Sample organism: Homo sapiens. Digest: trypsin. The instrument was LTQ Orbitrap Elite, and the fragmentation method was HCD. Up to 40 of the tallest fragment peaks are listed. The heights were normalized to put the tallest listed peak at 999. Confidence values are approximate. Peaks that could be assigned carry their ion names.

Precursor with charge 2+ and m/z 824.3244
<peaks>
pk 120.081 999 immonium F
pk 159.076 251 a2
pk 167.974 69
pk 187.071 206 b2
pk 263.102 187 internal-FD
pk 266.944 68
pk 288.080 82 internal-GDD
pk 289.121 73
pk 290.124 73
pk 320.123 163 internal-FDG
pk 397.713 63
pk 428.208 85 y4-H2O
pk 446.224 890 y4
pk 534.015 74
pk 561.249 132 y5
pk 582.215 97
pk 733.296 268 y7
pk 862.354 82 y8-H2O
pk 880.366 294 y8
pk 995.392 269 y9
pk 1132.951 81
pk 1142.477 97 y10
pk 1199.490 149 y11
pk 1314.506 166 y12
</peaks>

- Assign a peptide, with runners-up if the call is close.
  DAFDGFDFGDDPSDK (prob. 0.99)

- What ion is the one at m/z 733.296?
  m/z: 733.296 | Ion: y7 | Description: the last 7 residues (GDDPSDK), charge 1+

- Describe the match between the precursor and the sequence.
  The m/z calculates to 824.3259, so the error is -1.8 ppm.

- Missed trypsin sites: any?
  Zero.

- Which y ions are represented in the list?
  y4, y5, y7, y8, y9, y10, y11 and y12.